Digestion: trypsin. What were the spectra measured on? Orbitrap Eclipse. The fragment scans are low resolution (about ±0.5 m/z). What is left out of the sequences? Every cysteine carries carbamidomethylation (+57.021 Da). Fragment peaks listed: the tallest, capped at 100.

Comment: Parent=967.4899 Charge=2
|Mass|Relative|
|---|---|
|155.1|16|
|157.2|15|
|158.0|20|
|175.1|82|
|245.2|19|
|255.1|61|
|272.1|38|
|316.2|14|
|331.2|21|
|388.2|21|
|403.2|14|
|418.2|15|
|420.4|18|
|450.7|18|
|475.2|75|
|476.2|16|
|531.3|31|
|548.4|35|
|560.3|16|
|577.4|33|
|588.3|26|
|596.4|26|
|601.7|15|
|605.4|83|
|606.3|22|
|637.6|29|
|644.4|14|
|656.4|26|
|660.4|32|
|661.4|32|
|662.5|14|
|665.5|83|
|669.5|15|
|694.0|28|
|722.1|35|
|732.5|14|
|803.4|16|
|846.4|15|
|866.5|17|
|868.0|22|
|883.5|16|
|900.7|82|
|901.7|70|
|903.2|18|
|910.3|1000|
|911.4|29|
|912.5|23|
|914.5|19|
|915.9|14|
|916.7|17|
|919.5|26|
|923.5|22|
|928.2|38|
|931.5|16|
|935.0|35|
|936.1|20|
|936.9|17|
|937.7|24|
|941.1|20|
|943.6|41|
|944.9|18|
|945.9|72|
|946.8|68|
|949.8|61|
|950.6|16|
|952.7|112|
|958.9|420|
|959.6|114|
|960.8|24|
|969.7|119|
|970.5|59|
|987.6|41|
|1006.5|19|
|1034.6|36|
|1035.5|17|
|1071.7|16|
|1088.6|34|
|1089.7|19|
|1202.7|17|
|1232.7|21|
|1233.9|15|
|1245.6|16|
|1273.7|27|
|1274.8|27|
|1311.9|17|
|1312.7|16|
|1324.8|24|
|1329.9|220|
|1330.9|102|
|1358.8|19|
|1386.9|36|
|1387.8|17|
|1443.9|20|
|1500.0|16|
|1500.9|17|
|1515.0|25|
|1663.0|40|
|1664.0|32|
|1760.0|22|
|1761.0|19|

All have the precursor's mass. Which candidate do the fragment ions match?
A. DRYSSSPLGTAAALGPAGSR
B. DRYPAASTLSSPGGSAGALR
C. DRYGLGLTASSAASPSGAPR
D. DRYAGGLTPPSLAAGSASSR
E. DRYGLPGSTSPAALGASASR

Candidate E.

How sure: very strong, 99%
Fragment matches: 175.1 y1; 255.1 b2-NH3; 272.1 b2; 475.2 b4-NH3; 476.2 b4-NH3 M+1; 531.3 y6-NH3; 548.4 y6; 577.4 a5; 588.3 b5-NH3; 605.4 b5; 606.3 b5 M+1; 661.4 y7; 662.5 y7 M+1; 665.5 y15(2+); 722.1 y16(2+); 900.7 y10; 910.3 y19(2+); 919.5 a9; 958.9 precursor-H2O(2+); 969.7 y11-H2O; 987.6 y11; 1034.6 b10; 1035.5 b10 M+1; 1088.6 y12; 1089.7 y12 M+1; 1232.7 y14; 1233.9 y14 M+1; 1273.7 b13; 1274.8 b13 M+1; 1329.9 y15; 1330.9 y15 M+1; 1386.9 b14; 1387.8 b14 M+1; 1515.0 b16; 1663.0 y18; 1664.0 y18 M+1; 1760.0 b19; 1761.0 b19 M+1